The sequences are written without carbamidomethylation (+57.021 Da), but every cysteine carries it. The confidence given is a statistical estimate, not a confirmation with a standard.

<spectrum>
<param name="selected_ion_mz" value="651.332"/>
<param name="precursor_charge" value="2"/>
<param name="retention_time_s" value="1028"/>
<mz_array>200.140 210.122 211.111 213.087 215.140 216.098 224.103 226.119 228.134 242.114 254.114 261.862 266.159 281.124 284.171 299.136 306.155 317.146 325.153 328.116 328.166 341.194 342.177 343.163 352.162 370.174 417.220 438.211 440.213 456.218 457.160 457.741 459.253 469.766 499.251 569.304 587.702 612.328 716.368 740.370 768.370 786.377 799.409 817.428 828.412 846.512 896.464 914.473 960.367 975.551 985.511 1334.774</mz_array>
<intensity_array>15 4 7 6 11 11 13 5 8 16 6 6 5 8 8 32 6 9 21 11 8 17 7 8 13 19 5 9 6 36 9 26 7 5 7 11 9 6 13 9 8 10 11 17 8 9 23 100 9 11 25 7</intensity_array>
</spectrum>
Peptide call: GSATAPTFLN(deam)GHK (secure)
Mods: deamidation on N10
Formula: C57H88N16O19
Theoretical neutral mass: 1300.6412 Da
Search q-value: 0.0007
Protein match: Apolipophorin isoform X1 (LOC113521068, A0A6J1X726)
Protein positions: 35-47
Measured neutral mass: 1300.649 Da
Order not shown by the fragments: G1-A3, H12-K13
Explained peaks: 914.473 = y8, 456.218 = y4, 299.136 = b4-H2O, 457.741 = y8²⁺, 985.511 = y9, 896.464 = y8-H2O, 370.174 = b5-H2O, 817.428 = y7, 341.194 = y3, 716.368 = y6, 216.098 = b3, 799.409 = y7-H2O, 569.304 = y5, 438.211 = y4-H2O, 317.146 = b4, 284.171 = y2, 266.159 = y2-H2O

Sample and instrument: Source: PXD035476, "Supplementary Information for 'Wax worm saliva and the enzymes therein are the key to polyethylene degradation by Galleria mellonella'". The biological material was derived from Galleria mellonella. Sample conditions: material: saliva; time: larva; medium: beeswax. The enzyme used for digestion was trypsin. MS used: Q Exactive HF.